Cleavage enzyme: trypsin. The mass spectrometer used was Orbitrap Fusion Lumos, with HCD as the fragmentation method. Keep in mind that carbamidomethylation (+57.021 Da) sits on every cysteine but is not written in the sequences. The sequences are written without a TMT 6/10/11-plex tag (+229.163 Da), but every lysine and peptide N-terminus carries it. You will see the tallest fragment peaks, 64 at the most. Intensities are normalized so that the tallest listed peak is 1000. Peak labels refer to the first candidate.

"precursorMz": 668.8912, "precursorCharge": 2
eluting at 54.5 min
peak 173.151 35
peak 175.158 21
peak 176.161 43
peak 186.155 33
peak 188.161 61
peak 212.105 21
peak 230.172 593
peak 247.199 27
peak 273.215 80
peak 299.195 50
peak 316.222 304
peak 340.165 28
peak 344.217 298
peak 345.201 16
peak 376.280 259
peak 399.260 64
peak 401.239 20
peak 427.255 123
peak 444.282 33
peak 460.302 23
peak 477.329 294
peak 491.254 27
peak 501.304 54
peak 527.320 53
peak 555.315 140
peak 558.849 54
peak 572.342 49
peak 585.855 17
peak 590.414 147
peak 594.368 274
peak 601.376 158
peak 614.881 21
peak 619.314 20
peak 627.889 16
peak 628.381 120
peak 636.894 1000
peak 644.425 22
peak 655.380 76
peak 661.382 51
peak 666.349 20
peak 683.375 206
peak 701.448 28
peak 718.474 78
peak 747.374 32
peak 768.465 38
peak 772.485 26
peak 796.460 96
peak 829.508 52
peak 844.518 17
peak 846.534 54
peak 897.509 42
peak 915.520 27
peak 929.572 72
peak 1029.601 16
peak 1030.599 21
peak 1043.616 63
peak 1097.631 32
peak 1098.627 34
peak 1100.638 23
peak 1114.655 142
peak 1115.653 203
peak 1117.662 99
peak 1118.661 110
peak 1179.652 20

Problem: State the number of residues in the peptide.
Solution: 7 residues long.

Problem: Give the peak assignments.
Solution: y1 +K 376.280; y2 +T 477.329; y3 +I 590.414; y4 +Q 718.474; y5 +Q 846.534; b1 +N 344.217; b2 +M[+15.9949] 491.254; b3 +Q 619.314; b4 +Q 747.374; y2-NH3 460.302; y4-NH3 701.448; y5-NH3 829.508; y6-CH4SO 929.572; b2-CH4SO 427.255; b3-CH4SO 555.315; b4-CH4SO 683.375; b5-CH4SO 796.460; b6-CH4SO 897.509; a1 316.222; precursor-CH4SO^2 636.894; intact tag 230.172

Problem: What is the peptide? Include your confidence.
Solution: NM[+15.9949]QQITK
Assignment confidence: 0.99
Other possibilities: none found

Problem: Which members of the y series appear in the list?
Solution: y1, y2, y3, y4 and y5.

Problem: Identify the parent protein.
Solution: ATP synthase gamma chain (atpG, B8FZ35), residues 16 to 22.

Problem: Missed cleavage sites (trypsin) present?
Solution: None were missed.